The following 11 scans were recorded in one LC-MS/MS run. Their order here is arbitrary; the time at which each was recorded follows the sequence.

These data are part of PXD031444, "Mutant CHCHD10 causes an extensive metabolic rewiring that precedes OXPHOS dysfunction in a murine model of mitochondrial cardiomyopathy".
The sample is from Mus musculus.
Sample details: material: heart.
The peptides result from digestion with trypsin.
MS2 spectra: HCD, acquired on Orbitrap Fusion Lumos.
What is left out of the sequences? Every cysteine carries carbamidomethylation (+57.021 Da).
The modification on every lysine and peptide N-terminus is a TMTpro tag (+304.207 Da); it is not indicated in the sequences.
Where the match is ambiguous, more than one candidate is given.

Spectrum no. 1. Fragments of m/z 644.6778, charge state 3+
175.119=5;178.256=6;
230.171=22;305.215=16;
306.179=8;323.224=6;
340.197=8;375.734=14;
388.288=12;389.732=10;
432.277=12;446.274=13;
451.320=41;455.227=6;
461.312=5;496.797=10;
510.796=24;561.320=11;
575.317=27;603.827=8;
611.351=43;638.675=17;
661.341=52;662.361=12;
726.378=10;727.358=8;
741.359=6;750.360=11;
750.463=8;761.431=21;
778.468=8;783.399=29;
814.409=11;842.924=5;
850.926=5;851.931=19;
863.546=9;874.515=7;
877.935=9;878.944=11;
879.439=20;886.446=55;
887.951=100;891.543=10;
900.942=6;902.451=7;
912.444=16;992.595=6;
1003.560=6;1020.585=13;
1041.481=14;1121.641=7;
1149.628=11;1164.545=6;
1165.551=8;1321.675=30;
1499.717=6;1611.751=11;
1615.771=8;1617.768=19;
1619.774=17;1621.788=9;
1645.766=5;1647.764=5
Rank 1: RMSVIEEGDCK
Conf.: almost certain
Labelled peaks: intact tag = 305.215 | y2 2+ = 306.179 | b3 2+ = 340.197 | b4 2+ = 389.732 | b5 2+ = 446.274 | y1 = 451.320 | b1 = 461.312 | b6 2+ = 510.796 | b7 2+ = 575.317 | b8 2+ = 603.827 | y2 = 611.351 | p-H2O 3+ = 638.675 | b9 2+ = 661.341 | b3-NH3 = 662.361 | y3 = 726.378 | y10-H2O 2+ = 727.358 | b10 2+ = 741.359 | b4-NH3 = 761.431 | y4 = 783.399 | a5 = 863.546 | b5-NH3 = 874.515 | b5 = 891.543 | y5 = 912.444 | a6 = 992.595 | b6-NH3 = 1003.560 | b6 = 1020.585 | y6 = 1041.481 | b7 = 1149.628 | b9 = 1321.675
Recorded at 35.4 min

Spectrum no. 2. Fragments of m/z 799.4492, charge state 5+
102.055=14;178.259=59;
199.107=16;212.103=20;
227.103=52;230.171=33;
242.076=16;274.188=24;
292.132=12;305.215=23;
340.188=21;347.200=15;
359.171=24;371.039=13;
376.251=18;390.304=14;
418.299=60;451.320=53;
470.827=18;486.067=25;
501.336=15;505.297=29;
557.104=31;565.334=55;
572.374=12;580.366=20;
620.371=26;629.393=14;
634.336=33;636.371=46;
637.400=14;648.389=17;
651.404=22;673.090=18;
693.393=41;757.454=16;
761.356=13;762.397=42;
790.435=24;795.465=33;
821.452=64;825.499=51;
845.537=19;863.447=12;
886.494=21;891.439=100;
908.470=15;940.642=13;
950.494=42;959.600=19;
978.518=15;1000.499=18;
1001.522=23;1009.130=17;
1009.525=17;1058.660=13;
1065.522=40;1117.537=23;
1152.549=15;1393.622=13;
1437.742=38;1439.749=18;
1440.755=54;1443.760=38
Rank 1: AEEQEPELTSTPNFVVEVTKTDGKK
Conf.: almost certain
Labelled peaks: immonium E = 102.055 | intact tag = 305.215 | int. PEL = 340.188 | int. PNF = 359.171 | b1 = 376.251 | y1 = 451.320 | y3 2+ = 470.827 | b2 = 505.297 | b3 = 634.336 | y10 3+ = 673.090 | b4 = 762.397 | y14 3+ = 825.499 | y7 2+ = 845.537 | a5 = 863.447 | b5 = 891.439 | y3 = 940.642 | y9 2+ = 959.600 | y10 2+ = 1009.130 | y11 2+ = 1058.660 | b7 = 1117.537
Recorded at 73.2 min

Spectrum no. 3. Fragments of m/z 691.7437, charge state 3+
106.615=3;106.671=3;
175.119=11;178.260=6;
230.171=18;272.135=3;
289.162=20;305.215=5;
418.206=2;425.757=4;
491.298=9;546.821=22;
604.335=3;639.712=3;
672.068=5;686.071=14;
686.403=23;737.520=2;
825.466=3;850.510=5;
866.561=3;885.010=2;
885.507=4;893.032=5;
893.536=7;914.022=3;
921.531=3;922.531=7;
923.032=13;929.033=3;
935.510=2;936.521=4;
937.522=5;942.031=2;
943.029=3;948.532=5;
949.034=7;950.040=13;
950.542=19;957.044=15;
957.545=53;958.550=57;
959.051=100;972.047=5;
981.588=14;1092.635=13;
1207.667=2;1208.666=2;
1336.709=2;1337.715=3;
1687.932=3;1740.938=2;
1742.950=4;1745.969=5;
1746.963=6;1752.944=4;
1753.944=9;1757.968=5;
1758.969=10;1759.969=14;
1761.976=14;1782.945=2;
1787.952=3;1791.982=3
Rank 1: KEDIEKENR
Conf.: almost certain
Labelled peaks: y1 = 175.119 | y2-NH3 = 272.135 | y2 = 289.162 | intact tag = 305.215 | y3 = 418.206 | y4 2+ = 425.757 | b3 2+ = 491.298 | y6 2+ = 546.821 | y7 2+ = 604.335 | p-NH3 3+ = 686.071 | p-NH3 3+ isotope = 686.403 | b1 = 737.520 | y4 = 850.510 | b2 = 866.561 | b7 2+ = 893.032 | b7 2+ isotope = 893.536 | b3 = 981.588 | y6 = 1092.635 | y7 = 1207.667 | y7 isotope = 1208.666 | y8 = 1336.709 | y8 isotope = 1337.715
Recorded at 22.4 min

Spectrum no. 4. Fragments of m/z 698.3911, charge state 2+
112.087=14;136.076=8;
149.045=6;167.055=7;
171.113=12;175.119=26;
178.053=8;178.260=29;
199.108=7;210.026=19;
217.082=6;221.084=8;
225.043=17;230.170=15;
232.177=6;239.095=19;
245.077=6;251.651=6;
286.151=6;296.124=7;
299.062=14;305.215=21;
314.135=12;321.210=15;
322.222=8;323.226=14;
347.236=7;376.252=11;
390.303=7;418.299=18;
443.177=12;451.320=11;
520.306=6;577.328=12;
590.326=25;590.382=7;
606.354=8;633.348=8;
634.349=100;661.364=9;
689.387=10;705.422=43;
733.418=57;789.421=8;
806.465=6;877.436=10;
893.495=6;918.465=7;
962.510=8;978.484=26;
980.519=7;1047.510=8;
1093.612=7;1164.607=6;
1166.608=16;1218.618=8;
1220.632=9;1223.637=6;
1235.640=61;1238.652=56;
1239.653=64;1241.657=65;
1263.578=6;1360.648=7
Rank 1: LTASESSLQR
Conf.: almost certain
Labelled peaks: immonium R-NH3 = 112.087 | y1 = 175.119 | y2-NH3 = 286.151 | intact tag = 305.215 | a1 = 390.303 | b1 = 418.299 | y5 = 590.326 | b3 = 590.382 | p-H2O 2+ = 689.387 | b5 = 806.465 | y8 = 877.436 | b6 = 893.495 | b7-H2O = 962.510 | y9 = 978.484 | b7 = 980.519 | b8 = 1093.612
Recorded at 31.0 min

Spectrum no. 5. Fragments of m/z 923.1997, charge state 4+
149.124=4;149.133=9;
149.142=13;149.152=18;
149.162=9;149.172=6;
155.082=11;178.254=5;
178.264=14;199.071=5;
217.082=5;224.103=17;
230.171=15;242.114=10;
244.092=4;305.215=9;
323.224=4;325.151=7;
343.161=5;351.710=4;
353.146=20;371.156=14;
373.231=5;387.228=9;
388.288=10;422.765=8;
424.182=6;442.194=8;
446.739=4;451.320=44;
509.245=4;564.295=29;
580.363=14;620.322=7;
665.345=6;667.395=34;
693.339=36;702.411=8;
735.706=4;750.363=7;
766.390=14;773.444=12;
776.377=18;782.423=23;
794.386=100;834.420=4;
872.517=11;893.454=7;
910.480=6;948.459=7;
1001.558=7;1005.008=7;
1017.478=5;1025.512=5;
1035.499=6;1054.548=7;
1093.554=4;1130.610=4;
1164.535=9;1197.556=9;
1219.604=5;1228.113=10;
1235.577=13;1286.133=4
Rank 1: SGDETPGSEAPGDKAVEEQGDDQDSEK
Conf.: almost certain
Labelled peaks: int. PG = 155.082 | int. SE-H2O = 199.071 | int. SE = 217.082 | int. PGS-H2O = 224.103 | int. PGS = 242.114 | int. DQ = 244.092 | intact tag = 305.215 | int. TPGS = 343.161 | int. PGSE = 371.156 | int. PGSEA = 442.194 | y5-H2O 2+ = 446.739 | y1 = 451.320 | b3 = 564.295 | y2 = 580.363 | a4 = 665.345 | y3 = 667.395 | b4 = 693.339 | int. PGDK = 702.411 | a5 = 766.390 | int. PGDKA = 773.444 | b5-H2O = 776.377 | y4 = 782.423 | b5 = 794.386 | int. PGDKAV = 872.517 | y5-NH3 = 893.454 | y5 = 910.480 | b7 = 948.459 | b8-H2O = 1017.478 | y6 = 1025.512 | b8 = 1035.499 | y14 2+ = 1093.554 | b9 = 1164.535 | y8 = 1197.556 | y17-NH3 2+ = 1219.604 | y17 2+ = 1228.113 | b10 = 1235.577
Recorded at 32.1 min

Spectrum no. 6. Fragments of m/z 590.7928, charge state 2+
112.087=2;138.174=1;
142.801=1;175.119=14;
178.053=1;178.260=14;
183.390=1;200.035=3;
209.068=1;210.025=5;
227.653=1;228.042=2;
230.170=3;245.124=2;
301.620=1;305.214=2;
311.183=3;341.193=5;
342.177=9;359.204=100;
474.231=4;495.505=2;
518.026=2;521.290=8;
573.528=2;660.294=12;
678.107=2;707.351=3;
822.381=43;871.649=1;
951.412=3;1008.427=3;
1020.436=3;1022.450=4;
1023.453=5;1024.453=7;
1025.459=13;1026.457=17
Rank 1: TDGEDPSR
Conf.: almost certain
Labelled peaks: immonium R-NH3 = 112.087 | y1 = 175.119 | y2-NH3 = 245.124 | intact tag = 305.214 | y3-H2O = 341.193 | y3-NH3 = 342.177 | y3 = 359.204 | y4 = 474.231 | b2 = 521.290 | y6 = 660.294 | b4 = 707.351 | b5 = 822.381
Recorded at 10.1 min

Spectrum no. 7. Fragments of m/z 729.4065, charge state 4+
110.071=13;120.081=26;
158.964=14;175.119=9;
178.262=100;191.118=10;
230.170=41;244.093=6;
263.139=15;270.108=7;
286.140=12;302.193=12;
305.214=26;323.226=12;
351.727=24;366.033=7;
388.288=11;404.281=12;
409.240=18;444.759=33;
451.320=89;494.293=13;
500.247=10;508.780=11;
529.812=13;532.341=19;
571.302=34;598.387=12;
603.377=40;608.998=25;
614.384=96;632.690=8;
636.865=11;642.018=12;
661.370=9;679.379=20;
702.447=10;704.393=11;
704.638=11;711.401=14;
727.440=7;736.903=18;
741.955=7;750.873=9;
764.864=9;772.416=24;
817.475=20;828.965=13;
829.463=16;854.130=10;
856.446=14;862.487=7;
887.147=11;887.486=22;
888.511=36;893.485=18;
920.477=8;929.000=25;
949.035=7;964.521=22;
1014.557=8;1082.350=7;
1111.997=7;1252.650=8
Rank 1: VQAVDAVAAELAAEHYHDIKR
Conf.: almost certain
Labelled peaks: immonium H = 110.071 | y1 = 175.119 | int. AVD = 286.140 | intact tag = 305.214 | b1 = 404.281 | b2 = 532.341 | b3 = 603.377 | y7 2+ = 636.865 | b4 = 702.447 | y9 2+ = 736.903 | y10 2+ = 772.416 | b5 = 817.475 | y11 2+ = 828.965 | y11 2+ isotope = 829.463 | b6 = 888.511 | y12 2+ = 893.485 | y13-NH3 2+ = 920.477 | y13 2+ = 929.000 | y14 2+ = 964.521
Recorded at 74.4 min

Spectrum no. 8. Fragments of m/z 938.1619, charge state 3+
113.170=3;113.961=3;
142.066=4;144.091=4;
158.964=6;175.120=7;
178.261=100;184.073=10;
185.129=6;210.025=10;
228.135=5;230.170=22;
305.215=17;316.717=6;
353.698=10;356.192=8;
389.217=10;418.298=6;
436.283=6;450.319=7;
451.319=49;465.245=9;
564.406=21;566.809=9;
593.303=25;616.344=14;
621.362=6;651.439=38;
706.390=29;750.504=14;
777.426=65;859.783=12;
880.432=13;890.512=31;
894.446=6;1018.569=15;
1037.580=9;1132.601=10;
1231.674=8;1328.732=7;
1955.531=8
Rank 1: CQLALQNVLNDSDDGDVSLK
Conf.: almost certain
Labelled peaks: int. LA = 185.129 | int. LN = 228.135 | intact tag = 305.215 | int. LQN = 356.192 | y1 = 451.319 | b1 = 465.245 | y2 = 564.406 | b2 = 593.303 | y3 = 651.439 | b3 = 706.390 | y4 = 750.504 | b4 = 777.426 | b5 = 890.512 | b6 = 1018.569 | y7 = 1037.580 | b7 = 1132.601 | b8 = 1231.674
Recorded at 82.9 min

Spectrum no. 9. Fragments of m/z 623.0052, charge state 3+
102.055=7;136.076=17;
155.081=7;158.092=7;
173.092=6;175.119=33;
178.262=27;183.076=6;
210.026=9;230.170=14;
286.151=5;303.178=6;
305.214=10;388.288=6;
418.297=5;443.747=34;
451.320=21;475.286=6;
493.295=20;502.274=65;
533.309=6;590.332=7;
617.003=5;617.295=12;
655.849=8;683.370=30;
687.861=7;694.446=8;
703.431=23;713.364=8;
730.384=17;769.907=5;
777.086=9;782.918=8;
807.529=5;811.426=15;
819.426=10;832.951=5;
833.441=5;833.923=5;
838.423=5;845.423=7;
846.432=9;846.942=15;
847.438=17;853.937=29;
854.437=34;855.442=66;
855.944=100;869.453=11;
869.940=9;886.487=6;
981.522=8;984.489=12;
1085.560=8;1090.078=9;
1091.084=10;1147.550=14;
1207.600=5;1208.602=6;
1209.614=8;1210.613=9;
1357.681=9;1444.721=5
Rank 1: TSPLYDRLDAQGAR
Conf.: almost certain
Labelled peaks: immonium Y = 136.076 | y1-NH3 = 158.092 | y1 = 175.119 | y3-NH3 = 286.151 | y3 = 303.178 | intact tag = 305.214 | y8 2+ = 443.747 | b2-H2O = 475.286 | b2 = 493.295 | y5 = 502.274 | p-H2O 3+ = 617.003 | y6 = 617.295 | b9 2+ = 683.370 | y12 2+ = 687.861 | b4 = 703.431 | y7-NH3 = 713.364 | y7 = 730.384 | b11 2+ = 782.918 | b12 2+ = 811.426 | b13 2+ = 846.942 | b13 2+ isotope = 847.438 | y8-NH3 = 869.453 | y8 = 886.487 | b6 = 981.522 | y9-NH3 = 984.489 | y10-NH3 = 1147.550 | y12-NH3 = 1357.681 | y13-NH3 = 1444.721
Recorded at 39.7 min

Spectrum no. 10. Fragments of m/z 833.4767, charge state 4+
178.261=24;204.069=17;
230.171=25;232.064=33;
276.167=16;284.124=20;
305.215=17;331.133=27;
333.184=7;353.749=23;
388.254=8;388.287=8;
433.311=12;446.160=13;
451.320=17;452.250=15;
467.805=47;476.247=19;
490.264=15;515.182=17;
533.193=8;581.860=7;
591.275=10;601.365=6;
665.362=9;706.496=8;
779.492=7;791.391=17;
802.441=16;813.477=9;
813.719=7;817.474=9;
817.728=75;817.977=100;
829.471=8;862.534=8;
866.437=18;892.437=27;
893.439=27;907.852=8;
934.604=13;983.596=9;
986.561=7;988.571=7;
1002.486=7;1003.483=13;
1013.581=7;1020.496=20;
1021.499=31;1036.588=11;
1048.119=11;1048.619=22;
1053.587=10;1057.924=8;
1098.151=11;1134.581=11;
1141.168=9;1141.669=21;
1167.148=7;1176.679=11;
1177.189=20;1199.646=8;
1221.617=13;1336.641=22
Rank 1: M[+15.9949]VNSNLASVEELKEIDVEVRK
Conf.: almost certain
Labelled peaks: intact tag = 305.215 | y3 2+ = 353.749 | y1-H2O = 433.311 | y1 = 451.320 | b1 = 452.250 | y5 2+ = 467.805 | y7 2+ = 581.860 | b3-CH4SO = 601.365 | b3 = 665.362 | y3 = 706.496 | b5-CH4SO = 802.441 | p-CH4SO 4+ = 817.474 | y9 2+ = 862.534 | b5 = 866.437 | y5 = 934.604 | y11 2+ = 983.596 | b7-CH4SO = 986.561 | y12 2+ = 1048.119 | y12 2+ isotope = 1048.619 | y14 2+ = 1141.168 | y14 2+ isotope = 1141.669 | y15 2+ = 1176.679 | y15 2+ isotope = 1177.189
Recorded at 76.2 min

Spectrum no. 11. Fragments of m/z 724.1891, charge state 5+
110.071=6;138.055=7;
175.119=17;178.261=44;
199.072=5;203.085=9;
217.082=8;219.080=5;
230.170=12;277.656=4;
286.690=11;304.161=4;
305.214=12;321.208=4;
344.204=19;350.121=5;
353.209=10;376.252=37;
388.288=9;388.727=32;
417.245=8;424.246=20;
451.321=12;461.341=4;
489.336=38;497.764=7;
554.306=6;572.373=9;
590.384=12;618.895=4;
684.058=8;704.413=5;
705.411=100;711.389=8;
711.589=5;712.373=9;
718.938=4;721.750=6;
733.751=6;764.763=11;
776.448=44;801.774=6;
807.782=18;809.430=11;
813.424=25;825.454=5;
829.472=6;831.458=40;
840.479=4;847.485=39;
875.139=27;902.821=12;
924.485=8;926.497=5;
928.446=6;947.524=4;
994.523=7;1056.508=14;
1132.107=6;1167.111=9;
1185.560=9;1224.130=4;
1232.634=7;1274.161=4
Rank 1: AITDAAM[+15.9949]MAEELKKEQDTSAHLER
Conf.: highly likely
Labelled peaks: immonium H = 110.071 | y1 = 175.119 | int. TD-H2O = 199.072 | int. MA = 203.085 | int. TD = 217.082 | int. AM[+15.9949] = 219.080 | y4 2+ = 277.656 | y2 = 304.161 | intact tag = 305.214 | int. AM[+15.9949]M = 350.121 | b1 = 376.252 | y3 = 417.245 | a2 = 461.341 | b2 = 489.336 | y4 = 554.306 | b3-H2O = 572.373 | b3 = 590.384 | y12 3+ = 684.058 | b4 = 705.411 | p-CH4SO 5+ = 711.389 | p-CH4SO 5+ isotope = 711.589 | y6 = 712.373 | y13 3+ = 721.750 | y14 3+ = 764.763 | b5 = 776.448 | y15 3+ = 807.782 | y11 2+ = 809.430 | y7 = 813.424 | b6-H2O = 829.472 | y16 3+ = 831.458 | b6 = 847.485 | y17 3+ = 875.139 | y8 = 928.446 | b7 = 994.523 | y9 = 1056.508 | y10 = 1185.560
Recorded at 75.5 min